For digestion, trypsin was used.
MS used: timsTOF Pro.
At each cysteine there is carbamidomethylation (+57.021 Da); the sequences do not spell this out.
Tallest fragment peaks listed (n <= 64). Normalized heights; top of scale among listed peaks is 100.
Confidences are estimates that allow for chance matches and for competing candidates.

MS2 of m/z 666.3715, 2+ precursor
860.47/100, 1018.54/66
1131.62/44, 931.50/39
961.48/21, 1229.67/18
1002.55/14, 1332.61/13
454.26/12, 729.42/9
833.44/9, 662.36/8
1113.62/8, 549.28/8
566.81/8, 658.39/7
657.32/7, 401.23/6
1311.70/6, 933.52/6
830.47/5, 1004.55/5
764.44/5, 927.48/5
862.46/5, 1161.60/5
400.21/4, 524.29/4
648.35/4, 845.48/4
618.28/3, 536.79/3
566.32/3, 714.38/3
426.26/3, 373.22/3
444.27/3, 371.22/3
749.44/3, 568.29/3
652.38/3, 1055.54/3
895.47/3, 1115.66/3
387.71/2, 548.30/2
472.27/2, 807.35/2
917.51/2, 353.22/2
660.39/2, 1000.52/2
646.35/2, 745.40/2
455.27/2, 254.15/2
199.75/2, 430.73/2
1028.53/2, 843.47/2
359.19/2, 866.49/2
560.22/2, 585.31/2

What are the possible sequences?
TVLSAPTLTVSDK
P(correct): 99%

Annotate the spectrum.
{"b4": 401.23, "y8++": 430.73, "b5-H2O": 454.26, "b5": 472.27, "y5": 549.28, "y11++": 566.32, "b7-H2O": 652.38, "y6": 662.36, "y7-H2O": 745.40, "y8": 860.47, "b9-H2O": 866.49, "y9": 931.50, "y10-H2O": 1000.52, "y10": 1018.54, "y11-H2O": 1113.62, "y11": 1131.62}

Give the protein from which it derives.
ATP synthase subunit 5, mitochondrial (PDIGIT_LOCUS12720, A0A9W4XPI7), residues 90 to 102.

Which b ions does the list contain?
b4 and b5.

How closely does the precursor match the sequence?
m/z calculated: 666.3745. Resulting error: -4.5 ppm.